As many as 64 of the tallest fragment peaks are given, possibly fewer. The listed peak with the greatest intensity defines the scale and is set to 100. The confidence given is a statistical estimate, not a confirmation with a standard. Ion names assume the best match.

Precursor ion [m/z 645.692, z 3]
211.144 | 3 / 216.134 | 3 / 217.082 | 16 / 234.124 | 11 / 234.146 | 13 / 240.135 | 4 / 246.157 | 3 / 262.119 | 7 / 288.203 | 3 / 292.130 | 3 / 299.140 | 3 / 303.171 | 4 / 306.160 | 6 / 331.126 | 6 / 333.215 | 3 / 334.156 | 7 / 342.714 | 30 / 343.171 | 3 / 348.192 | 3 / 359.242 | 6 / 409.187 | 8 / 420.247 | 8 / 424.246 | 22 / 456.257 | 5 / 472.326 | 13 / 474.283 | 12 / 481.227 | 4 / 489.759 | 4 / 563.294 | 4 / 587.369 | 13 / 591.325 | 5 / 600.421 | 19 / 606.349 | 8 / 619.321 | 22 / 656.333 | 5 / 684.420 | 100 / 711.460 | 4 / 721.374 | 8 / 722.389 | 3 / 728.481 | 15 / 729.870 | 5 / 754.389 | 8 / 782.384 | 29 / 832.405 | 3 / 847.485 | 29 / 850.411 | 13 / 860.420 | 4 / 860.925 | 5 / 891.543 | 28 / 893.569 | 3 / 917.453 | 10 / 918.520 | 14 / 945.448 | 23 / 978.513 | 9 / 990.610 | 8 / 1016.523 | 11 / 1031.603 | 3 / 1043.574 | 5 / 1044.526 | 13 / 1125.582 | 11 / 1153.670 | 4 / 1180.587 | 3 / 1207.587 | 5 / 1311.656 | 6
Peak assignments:
- y2, 246.16
- y3, 359.24
- y4, 472.33
- y5, 600.42
- y6, 728.48
- y7, 891.54
- y8, 990.61
- y9, 1153.67
- b3, 343.17
- b4, 456.26
- b5, 619.32
- b6, 782.38
- b7, 945.45
- b8, 1044.53
- b9, 1207.59
- y6-NH3, 711.46
- a5, 591.33
- a6, 754.39
- a7, 917.45
- a8, 1016.52
Proposed sequence: RGEIYYYVYQKILAR
Confidence: 0.99
Modifications: none | Chemical formula: C92H139N23O23 | Calculated mass: 1934.0414 Da | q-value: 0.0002 | Protein match: Arylphorin (LOC113516268, Q24995) | Organism: Galleria mellonella | Precursor neutral mass: 1934.054 Da | Order not shown by the fragments: R1-E3, A14-R15
Likely interfering peptide: SENFFWFKEDSVSVSK, 3+, precursor 645.98. Ions: b2 217.08, y2 234.15, b3 331.13, y3 333.22, y4 420.25, y6 606.35, y7 721.37, y9 978.51, y10 1125.58, y11 1311.66

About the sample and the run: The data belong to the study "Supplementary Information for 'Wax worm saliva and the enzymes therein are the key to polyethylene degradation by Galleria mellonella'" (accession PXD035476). The sample derives from Galleria mellonella. Experimental condition: material: saliva; time: larva; medium: beeswax. Digestion was done with trypsin. Measurements were performed with Q Exactive HF as the instrument.